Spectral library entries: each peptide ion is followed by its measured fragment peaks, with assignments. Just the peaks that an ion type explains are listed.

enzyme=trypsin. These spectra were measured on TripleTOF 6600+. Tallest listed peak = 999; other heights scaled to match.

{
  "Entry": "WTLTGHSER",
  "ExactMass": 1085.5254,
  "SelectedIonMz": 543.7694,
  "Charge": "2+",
  "ions": [[260.137, 83, "a2"], [288.135, 83, "b2"], [585.273, 110, "y5"], [686.326, 332, "y6"], [799.416, 312, "y7"], [900.456, 165, "y8"], [1086.537, 999, "prec"]]
}
ID confidence: secure

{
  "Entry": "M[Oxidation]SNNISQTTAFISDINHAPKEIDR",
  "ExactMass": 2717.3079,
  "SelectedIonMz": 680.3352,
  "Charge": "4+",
  "ions": [[110.071, 74, "imm. H"], [120.081, 296, "imm. F"], [175.121, 148, "y1"], [216.099, 74, "internal SQ"], [290.146, 74, "y2"], [463.169, 111, "b4"], [576.238, 259, "b5"], [663.273, 111, "b6"], [754.389, 406, "y13^2"], [757.419, 481, "y6"], [791.331, 185, "b7"], [863.453, 222, "y15^2"], [875.363, 148, "b8-NH3"], [913.971, 111, "y16^2"], [964.492, 151, "y17^2"], [1064.462, 224, "b10"], [1072.028, 111, "y19^2"], [1079.568, 185, "y9"], [1211.516, 74, "b11"], [1394.702, 999, "y12"], [1654.858, 645, "y14"]]
}
ID confidence: secure

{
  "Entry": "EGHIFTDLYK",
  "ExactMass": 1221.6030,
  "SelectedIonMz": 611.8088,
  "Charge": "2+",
  "ions": [[120.081, 42, "imm. F"], [129.103, 113, "y1-H2O"], [136.075, 84, "imm. Y"], [147.111, 70, "y1"], [159.079, 42, "a2"], [310.178, 70, "y2"], [324.129, 113, "b3"], [518.777, 169, "y8^2"], [782.336, 57, "b7-H2O"], [786.400, 210, "y6"], [800.364, 99, "b7"], [899.485, 187, "y7"], [913.431, 84, "b8"], [1076.506, 56, "b9"], [1222.612, 999, "prec"]]
}
ID confidence: secure

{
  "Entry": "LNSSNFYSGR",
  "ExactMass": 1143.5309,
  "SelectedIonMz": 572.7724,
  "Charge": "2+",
  "ions": [[228.136, 502, "b2"], [232.140, 168, "y2"], [287.168, 56, "a3"], [482.231, 526, "y4"], [499.223, 168, "b5-NH3"], [516.233, 223, "b5"], [564.263, 137, "prec-NH3^2"], [629.304, 724, "y5"], [830.381, 781, "y7"], [900.401, 168, "y8-NH3"], [917.411, 999, "y8"], [1013.429, 112, "y9-H2O"], [1014.409, 112, "y9-NH3"], [1031.439, 227, "y9"]]
}
ID confidence: secure